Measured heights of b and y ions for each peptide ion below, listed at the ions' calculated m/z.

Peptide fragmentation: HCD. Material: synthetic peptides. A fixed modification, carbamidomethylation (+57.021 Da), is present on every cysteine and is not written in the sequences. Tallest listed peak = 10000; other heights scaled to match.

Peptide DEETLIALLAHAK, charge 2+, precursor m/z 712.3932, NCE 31
723.451 10000 y7+
836.535 9302 y8+
245.077 5098 b2+
475.167 3601 b4+
949.619 3401 y9+
652.414 3000 y6+
374.119 2900 b3+
426.246 2700 y4+
539.330 2600 y5+
1050.667 2600 y10+
355.209 2300 y3+
588.251 2000 b5+
147.113 900 y1+
218.150 800 y2+
1179.710 800 y11+
701.335 700 b6+
772.372 700 b7+
590.358 600 y11++
525.837 400 y10++
885.456 400 b8+
418.771 200 y8++
475.313 200 y9++

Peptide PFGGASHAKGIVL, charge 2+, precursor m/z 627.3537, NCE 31
561.806 10000 b12++
512.272 5801 b11++
245.128 3501 b2+
231.170 3201 y2+
1009.579 3201 y11+
455.730 2600 b10++
1023.537 2400 b11+
578.827 2200 y12++
505.293 1400 y11++
1156.647 1300 y12+
132.102 1200 y1+
853.432 1100 b9+
302.150 1000 b3+
824.499 1000 y8+
427.219 900 b9++
654.299 900 b7+
910.453 900 b10+
529.371 800 y5+
725.337 800 b8+
737.467 800 y7+
600.408 700 y6+
359.171 600 b4+
430.208 600 b5+
952.557 500 y10+
895.536 400 y9+
517.241 300 b6+

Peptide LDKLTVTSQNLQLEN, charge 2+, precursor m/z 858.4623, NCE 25
670.413 10000 b6+
375.187 6299 y3+
1341.737 5298 b12+
671.372 4600 b12++
1213.679 4600 b11+
571.345 4299 b5+
771.461 4199 b7+
503.246 3899 y4+
262.103 3799 y2+
792.436 3701 b14++
727.914 3601 b13++
470.297 3401 b4+
1046.511 3201 y9+
1454.821 2600 b13+
1100.595 2400 b10+
986.552 2200 b9+
357.213 1801 b3+
945.464 1700 y8+
607.343 1600 b11++
133.061 1500 y1+
730.373 1100 y6+
550.801 1000 b10++
1145.580 800 y10+
1246.627 500 y11+
229.118 300 b2+
1359.711 200 y12+

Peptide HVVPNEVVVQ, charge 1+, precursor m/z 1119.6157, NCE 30
336.203 10000 b3+
874.478 7100 b8+
775.410 6602 b7+
784.420 5898 y7+
973.547 5698 b9+
676.341 4800 b6+
237.135 3899 b2+
883.488 1700 y8+
547.299 1100 b5+
147.076 800 y1+
246.145 400 y2+

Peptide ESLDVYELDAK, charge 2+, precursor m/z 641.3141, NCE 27
738.367 10000 y6+
952.462 4399 y8+
837.435 3000 y7+
575.304 2600 y5+
1065.546 1600 y9+
446.261 1500 y4+
218.150 1300 y2+
217.082 1200 b2+
333.177 1200 y3+
445.193 800 b4+
147.113 300 y1+
533.277 300 y9++
544.261 300 b5+
1152.578 300 y10+
330.166 100 b3+

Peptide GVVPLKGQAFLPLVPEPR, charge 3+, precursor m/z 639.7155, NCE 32
807.472 10000 y7+
498.267 7100 y4+
404.240 3501 y7++
272.172 2800 y2+
597.336 2100 y5+
850.515 1700 b9+
997.583 1400 b10+
256.166 1200 b3+
710.420 1100 y6+
831.490 1100 y15++
1110.667 1100 b11+
157.097 900 b2+
249.637 500 y4++
920.556 500 y8+
425.761 400 b9++
460.782 300 y8++
726.422 300 y13++
299.171 200 y5++
555.837 200 b11++
604.364 200 b12++
779.477 200 b8+
1067.625 200 y9+
175.119 100 y1+
353.218 100 b4+
881.025 100 y16++

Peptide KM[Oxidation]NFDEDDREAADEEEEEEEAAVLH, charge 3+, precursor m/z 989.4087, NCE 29
156.077 10000 y1+
269.161 5400 y2+
777.312 1400 b13++
1035.940 1400 y18++
368.229 1300 y3+
1299.998 1200 b22++
970.876 900 b16++
1035.397 900 b17++
1099.919 900 b18++
906.355 800 b15++
1349.533 800 b23++
439.266 700 y4+
510.303 700 y5+
896.345 700 b7+
1264.480 700 b21++
652.276 600 b5+
1164.440 600 b19++
1228.961 600 b20++
276.138 500 b2+
768.389 500 y7+
841.834 500 b14++
978.427 500 y17++
639.346 400 y6+
719.799 400 b12++
897.431 400 y8+
1026.474 400 y9+
1346.044 400 y23++
684.280 300 b11++
1011.372 300 b8+
1155.516 300 y10+
1157.975 300 y20++
1215.489 300 y21++
1406.075 300 b24++
1419.562 300 y24++
1289.023 200 y22++
390.181 100 b3+
537.249 100 b4+
584.240 100 b9++
648.762 100 b10++
781.319 100 b6+
1093.454 100 y19++
1284.559 100 y11+
1413.602 100 y12+

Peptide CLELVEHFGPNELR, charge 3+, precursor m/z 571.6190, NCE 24
720.367 10000 y12++
655.846 3000 y11++
274.122 2100 b2+
599.304 2000 y10++
685.363 1700 y6+
549.770 1300 y9++
403.165 1200 b3+
485.249 1000 y8++
776.910 1000 y13++
832.431 1000 y7+
441.213 800 b7++
628.341 600 y5+
881.419 600 b7+
288.203 400 y2+
314.674 300 y5++
969.490 300 y8+
514.747 200 b8++
516.249 200 b4+
175.119 100 y1+
416.719 100 y7++
744.360 100 b6+
1098.533 100 y9+